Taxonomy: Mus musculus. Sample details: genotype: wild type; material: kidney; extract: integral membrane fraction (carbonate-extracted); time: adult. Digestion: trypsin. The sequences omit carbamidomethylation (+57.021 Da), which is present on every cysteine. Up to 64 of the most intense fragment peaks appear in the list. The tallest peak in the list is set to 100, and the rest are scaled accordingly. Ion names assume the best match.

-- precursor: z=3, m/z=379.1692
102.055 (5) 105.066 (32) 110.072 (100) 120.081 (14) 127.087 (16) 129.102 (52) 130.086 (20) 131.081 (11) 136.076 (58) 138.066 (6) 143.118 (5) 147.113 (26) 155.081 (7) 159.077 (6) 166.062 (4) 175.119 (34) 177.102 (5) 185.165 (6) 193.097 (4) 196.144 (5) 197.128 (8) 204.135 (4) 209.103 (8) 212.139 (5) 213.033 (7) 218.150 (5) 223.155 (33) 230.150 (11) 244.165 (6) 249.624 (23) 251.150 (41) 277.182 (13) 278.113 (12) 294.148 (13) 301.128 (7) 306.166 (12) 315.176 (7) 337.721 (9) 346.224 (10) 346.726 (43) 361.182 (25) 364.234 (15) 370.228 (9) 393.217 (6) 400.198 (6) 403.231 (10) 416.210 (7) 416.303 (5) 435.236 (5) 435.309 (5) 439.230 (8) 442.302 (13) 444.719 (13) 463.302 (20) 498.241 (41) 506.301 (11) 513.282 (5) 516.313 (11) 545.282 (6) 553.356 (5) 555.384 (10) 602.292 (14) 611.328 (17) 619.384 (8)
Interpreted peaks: y1 +R = 175.119, y3 +AD = 361.182, y4 +H = 498.241, y4++ = 249.624, y5 +L = 611.328, y5++ = 306.166, y7++ +GY = 416.210, y8++ +G = 444.719, internal GGY = 278.113, imm H = 110.072, imm Y = 136.076
Sequence: SCGGYLHADR (prob. 0.99)
Mods: only the fixed ones; Elemental formula: C46H70N16O16S; Theoretical neutral mass: 1134.4876 Da; Mass error: -1.6 ppm; Intensity explained: 35%; Bond coverage: 6 of 9; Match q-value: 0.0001; Protein match: Cubilin (Cubn, Q9JLB4); Observed mass: 1134.486 Da; Residues whose order the peaks leave open: S1-C2, G4-Y5, A8-D9